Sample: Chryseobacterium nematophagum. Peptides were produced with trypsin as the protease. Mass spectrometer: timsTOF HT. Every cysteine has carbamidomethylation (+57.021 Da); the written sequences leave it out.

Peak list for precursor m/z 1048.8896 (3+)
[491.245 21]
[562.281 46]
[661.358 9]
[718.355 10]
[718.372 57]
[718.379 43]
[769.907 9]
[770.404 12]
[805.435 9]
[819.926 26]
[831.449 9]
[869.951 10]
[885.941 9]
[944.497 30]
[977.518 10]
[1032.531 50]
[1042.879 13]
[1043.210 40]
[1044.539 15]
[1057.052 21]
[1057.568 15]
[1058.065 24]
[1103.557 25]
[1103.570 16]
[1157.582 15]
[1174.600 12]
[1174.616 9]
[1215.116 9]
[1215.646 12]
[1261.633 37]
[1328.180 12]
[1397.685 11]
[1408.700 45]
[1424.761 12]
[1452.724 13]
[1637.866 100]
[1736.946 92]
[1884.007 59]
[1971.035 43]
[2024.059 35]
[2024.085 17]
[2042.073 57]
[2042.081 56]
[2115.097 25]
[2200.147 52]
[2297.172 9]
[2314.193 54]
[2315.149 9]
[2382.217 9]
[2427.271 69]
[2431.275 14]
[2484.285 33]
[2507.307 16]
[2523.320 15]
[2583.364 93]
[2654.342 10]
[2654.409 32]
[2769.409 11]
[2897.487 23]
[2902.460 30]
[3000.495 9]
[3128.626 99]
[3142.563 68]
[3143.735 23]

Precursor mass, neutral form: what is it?
Take the m/z, subtract 1.00728, multiply what remains by 3, and you get 3143.647 Da.

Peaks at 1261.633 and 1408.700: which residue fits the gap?
The distance between the peaks is 147.067, which fits the residue mass of phenylalanine (F), 147.068.

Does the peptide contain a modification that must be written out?
No, none.

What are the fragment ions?
y4+ (491.25), y5+ +A (562.28), y6+ +V (661.36), y7+ +G (718.37), y8+ +L (831.45), y10+ +SN (1032.53), y11+ +A (1103.57), y12+ +A (1174.60), y13+ +S (1261.63), y14+ +F (1408.70), y23+ (2382.22), b13+ (1424.76), b14++ +N (769.91), b15+ +V (1637.87), b16+ +V (1736.95), b17+ +F (1884.01), b18+ +S (1971.04), b19+ +A (2042.07), b20++ +A (1057.05), b21+ +S (2200.15), b22+ +N (2314.19), b22++ (1157.58), b23+ +L (2427.27), b24+ +G (2484.29), b25+ +V (2583.36), b26+ +A (2654.41), b27+ +D (2769.41), b28+ +Q (2897.49), y21-H2O++ (1103.56), b18-NH3++ (977.52), b19-H2O+ (2024.06), b22-NH3+ (2297.17), precursor-H2O+++ (1042.88), precursor-NH3+++ (1043.21), b14++ 13C (770.40)

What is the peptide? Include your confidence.
IKPSTVHSAFQIDNVVFSAASNLGVADQTK
Confidence: 99%

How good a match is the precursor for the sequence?
The theoretical m/z is 1048.8823, which gives an error of +6.9 ppm.

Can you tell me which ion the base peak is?
m/z 1637.866 corresponds to b15+, i.e. the first 15 residues (IKPSTVHSAFQIDNV), charge 1+.

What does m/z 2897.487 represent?
The peak at m/z 2897.487 belongs to b28+, i.e. the first 28 residues (IKPSTVHSAFQIDNVVFSAASNLGVADQ), charge 1+.